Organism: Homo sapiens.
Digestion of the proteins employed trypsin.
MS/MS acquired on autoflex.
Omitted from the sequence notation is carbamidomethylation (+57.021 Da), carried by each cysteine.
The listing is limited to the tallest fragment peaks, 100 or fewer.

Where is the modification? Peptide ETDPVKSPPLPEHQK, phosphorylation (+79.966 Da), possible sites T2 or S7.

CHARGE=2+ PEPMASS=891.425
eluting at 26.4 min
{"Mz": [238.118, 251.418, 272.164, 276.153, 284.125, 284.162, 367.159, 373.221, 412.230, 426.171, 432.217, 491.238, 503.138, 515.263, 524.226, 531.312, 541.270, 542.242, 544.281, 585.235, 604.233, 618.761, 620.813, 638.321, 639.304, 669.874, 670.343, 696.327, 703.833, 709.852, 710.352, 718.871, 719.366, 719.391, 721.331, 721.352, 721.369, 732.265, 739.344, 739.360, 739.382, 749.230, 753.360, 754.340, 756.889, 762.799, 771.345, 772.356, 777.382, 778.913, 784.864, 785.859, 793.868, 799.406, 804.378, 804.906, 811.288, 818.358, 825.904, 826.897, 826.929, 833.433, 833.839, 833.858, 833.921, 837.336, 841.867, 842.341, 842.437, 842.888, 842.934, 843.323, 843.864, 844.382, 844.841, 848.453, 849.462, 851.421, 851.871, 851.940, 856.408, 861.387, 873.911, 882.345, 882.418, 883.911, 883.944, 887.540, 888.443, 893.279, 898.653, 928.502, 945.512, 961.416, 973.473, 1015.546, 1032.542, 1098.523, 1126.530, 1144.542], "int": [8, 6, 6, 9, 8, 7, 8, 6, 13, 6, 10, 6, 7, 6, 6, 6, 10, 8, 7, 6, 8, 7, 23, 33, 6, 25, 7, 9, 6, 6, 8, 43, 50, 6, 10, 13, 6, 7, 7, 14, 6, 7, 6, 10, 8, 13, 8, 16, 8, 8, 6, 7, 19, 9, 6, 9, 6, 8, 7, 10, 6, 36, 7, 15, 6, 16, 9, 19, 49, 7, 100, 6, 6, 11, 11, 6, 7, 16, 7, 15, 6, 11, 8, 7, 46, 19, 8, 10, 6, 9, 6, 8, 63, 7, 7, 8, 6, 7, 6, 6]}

It is on S7, making the peptide ETDPVKS(ph)PPLPEHQK. It is S7, and not T2, that fits b5 at 542.242, y10++ at 620.813 and y12++ at 718.871.

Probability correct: 0.99
Peak identities: 945.512 [y8]; 719.366 [y12++ isotope]; 842.437 [prec-H3PO4++]; 882.418 [prec-H2O++]; 718.871 [y12++]; 638.321 [y5]; 669.874 [y12-H3PO4++]; 620.813 [y10++]; 837.336 [b7]; 739.360 [b7-H3PO4]; 412.230 [y3]; 754.340 [b13++]; 826.897 [y14++]; 541.270 [y4]; 542.242 [b5]; 928.502 [y8-NH3]; 710.352 [y12-NH3++]; 818.358 [b14++]; 670.343 [b6]; 1126.530 [b10-H2O]; 848.453 [y7]; 524.226 [b5-H2O]; 1144.542 [b10]; 709.852 [y12-H2O++]